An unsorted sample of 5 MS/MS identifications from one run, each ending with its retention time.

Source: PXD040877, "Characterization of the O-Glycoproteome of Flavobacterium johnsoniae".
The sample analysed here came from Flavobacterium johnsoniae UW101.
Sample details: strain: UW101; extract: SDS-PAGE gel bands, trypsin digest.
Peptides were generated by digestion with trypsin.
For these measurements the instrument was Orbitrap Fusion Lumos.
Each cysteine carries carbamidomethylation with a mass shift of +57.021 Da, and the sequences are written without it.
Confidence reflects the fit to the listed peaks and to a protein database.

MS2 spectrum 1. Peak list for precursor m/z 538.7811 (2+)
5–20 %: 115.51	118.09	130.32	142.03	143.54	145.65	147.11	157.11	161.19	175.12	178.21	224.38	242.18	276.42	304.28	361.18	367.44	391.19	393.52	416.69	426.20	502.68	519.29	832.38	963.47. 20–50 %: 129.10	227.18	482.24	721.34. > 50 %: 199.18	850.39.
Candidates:
- ILESDKSER - 99%
Ion assignments:
mz,ion
175.12,y1
199.18,a2
227.18,b2
361.18,y6 2+
391.19,y3
416.69,y7-H2O 2+
482.24,y8 2+
519.29,y4
721.34,y6
832.38,y7-H2O
850.39,y7
963.47,y8
tR = 19.3 min

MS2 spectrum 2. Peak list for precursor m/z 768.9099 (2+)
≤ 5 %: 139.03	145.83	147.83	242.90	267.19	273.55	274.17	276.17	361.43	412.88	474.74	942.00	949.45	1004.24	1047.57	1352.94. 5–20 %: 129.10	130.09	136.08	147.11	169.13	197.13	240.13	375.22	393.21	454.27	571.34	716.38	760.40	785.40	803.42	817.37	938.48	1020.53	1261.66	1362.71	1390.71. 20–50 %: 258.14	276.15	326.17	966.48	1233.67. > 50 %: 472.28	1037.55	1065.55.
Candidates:
- RANINFSYVPVEK - 99%
Ion assignments:
mz,ion
129.10,y1-H2O
130.09,y1-NH3
136.08,imm Y
147.11,y1
169.13,int(VP-CO)
197.13,int(VP)
258.14,y2-H2O
276.15,y2
326.17,int(PVE)
375.22,y3
393.21,b7-H2O 2+
454.27,y4-H2O
472.28,y4
474.74,b8-H2O 2+
571.34,y5
716.38,b6
760.40,precursor-NH3 2+
785.40,b7-H2O
803.42,b7
938.48,a8
949.45,b8-NH3
966.48,b8
1037.55,a9
1065.55,b9
1233.67,a11
1261.66,b11
1362.71,y12-H2O
1390.71,b12
tR = 32.7 min

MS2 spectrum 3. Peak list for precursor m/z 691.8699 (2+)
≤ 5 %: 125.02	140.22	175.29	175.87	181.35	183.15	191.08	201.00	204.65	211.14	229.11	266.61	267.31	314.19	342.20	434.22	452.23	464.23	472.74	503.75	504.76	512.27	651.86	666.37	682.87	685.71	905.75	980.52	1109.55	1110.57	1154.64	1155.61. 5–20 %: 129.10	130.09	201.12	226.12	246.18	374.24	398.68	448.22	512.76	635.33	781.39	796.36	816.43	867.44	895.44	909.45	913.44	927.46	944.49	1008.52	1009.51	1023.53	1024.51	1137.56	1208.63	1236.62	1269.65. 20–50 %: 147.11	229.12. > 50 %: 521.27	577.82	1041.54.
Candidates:
- IDLPQGNRDGAVK - 99%
Ion assignments:
mz,ion
129.10,y1-H2O
130.09,y1-NH3
147.11,y1
183.15,int(LP-CO)
201.12,a2
211.14,int(LP)
226.12,int(PQ)
229.12,b2
246.18,y2
342.20,b3
374.24,y4
464.23,y9-NH3 2+
472.74,y9 2+
512.27,y10-H2O 2+
512.76,y10-NH3 2+
521.27,y10 2+
577.82,y11 2+
635.33,y12 2+
682.87,precursor-H2O 2+
816.43,y8
927.46,y9-NH3
944.49,y9
1009.51,b9
1023.53,y10-H2O
1024.51,y10-NH3
1041.54,y10
1137.56,b11
1208.63,a12
1236.62,b12
1269.65,y12
tR = 25.4 min

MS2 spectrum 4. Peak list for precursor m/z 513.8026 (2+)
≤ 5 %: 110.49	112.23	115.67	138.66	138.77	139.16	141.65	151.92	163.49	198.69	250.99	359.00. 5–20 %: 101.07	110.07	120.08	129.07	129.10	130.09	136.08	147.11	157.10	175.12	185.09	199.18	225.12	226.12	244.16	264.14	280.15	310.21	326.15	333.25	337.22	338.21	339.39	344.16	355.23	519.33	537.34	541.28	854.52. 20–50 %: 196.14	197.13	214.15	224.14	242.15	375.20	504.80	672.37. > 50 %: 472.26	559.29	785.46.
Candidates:
- QLIISPPMK - 99%
Ion assignments:
mz,ion
101.07,a1
129.10,y1-H2O
130.09,y1-NH3
147.11,y1
157.10,int(SP-CO)
185.09,int(SP)
214.15,a2
224.14,b2-H2O
225.12,b2-NH3
242.15,b2
280.15,y5 2+
326.15,int(PPM)
337.22,b3-H2O
338.21,b3-NH3
355.23,b3
375.20,y3
472.26,y4
504.80,precursor-H2O 2+
537.34,b5-H2O
541.28,y5-H2O
559.29,y5
672.37,y6
785.46,y7
tR = 36.1 min

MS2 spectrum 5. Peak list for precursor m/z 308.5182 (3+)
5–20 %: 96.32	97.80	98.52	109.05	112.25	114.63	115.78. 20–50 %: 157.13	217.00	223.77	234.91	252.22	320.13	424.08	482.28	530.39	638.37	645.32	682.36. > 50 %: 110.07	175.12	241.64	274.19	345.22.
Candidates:
- KIAEHAVR - 99%
Ion assignments:
mz,ion
110.07,imm H
175.12,y1
241.64,y4 2+
274.19,y2
345.22,y3
482.28,y4
682.36,y6
tR = 17.9 min